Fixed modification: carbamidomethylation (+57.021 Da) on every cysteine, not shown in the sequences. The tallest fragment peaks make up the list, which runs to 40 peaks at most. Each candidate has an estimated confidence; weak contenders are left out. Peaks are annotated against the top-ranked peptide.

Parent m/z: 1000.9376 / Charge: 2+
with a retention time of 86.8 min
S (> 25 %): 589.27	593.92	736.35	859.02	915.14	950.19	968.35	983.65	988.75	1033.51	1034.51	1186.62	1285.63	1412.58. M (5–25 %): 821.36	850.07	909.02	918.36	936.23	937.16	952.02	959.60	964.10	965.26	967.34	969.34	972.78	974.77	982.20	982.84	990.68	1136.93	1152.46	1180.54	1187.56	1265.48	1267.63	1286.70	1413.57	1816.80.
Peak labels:
y5	589.27
y6	736.35
b8	821.36
y16++	915.14
y8-H2O	918.36
b9	968.35
b9 isotope	969.34
y9	1033.51
y9 isotope	1034.51
b11	1152.46
y10	1180.54
b12	1265.48
y11	1267.63
b13	1412.58
b13 isotope	1413.57
Suggested sequence: GDPSDDFSFPSLFPDAMR [high]
Mods: none
Chemical formula: C89H125N21O30S
Precursor error: -0.8 ppm
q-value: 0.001
Stretches of unproven order: G1-D2, P3-F7, P10-S11, P14-R18

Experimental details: The protein sample was treated with trypsin for digestion. Method used for fragmentation: CID. Expect fragment mass errors of up to 0.5 m/z.